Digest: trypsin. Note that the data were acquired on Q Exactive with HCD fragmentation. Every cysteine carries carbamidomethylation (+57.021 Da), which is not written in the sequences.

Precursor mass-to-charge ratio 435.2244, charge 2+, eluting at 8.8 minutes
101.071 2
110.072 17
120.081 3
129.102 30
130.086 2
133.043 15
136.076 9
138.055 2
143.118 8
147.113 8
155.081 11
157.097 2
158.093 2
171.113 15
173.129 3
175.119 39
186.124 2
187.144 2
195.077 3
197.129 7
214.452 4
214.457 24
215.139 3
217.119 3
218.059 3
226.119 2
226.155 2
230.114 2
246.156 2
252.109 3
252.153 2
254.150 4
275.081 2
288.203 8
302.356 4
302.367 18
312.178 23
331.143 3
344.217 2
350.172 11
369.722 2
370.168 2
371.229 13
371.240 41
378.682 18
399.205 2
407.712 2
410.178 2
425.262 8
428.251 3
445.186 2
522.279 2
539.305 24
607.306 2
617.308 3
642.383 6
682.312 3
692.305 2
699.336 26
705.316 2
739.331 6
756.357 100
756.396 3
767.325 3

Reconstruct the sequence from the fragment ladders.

Precursor record: m/z 435.2244 | charge 2+ | neutral mass 868.434 Da.

y ions in order from the C-terminus, measured from water plus a proton (19.018):
y1 175.119: +156.101 = R
y2 312.178: +137.059 = H
y3 425.262: +113.084 = L/I
y4 539.305: +114.043 = N
y5 699.336: +160.031 = C(+57.02)
y6 756.357: +57.021 = G
Last y ion to whole peptide (MH+): 113.08 = L/I

b series | from N-terminus | start H+ (1.007):
b2 171.113: +170.106 = a gap consistent with A + V, or G + L/I
b3 331.143: +160.030 = C(+57.02)
b4 445.186: +114.043 = N
Beyond the last b ion, up to the whole peptide (MH+, less water): 406.24 = a gap that this step does not resolve

Matched to IGCNIHR, 868.434 Da calc. The ladders do not distinguish L from I.

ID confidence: confident
What each peak is:
ion	m/z
y1	175.12
y2	312.18
y3	425.26
y4	539.31
y5	699.34
y5²⁺	350.17
y6	756.36
y6²⁺	378.68
b2	171.11
b3	331.14
b4	445.19
y1-NH3	158.09
y4-NH3	522.28
y5-NH3	682.31
y6-NH3	739.33
y6-NH3²⁺	370.17
a2	143.12
int(GC)	218.06
int(CN)	275.08
imm. H	110.07
imm. C(cam)	133.04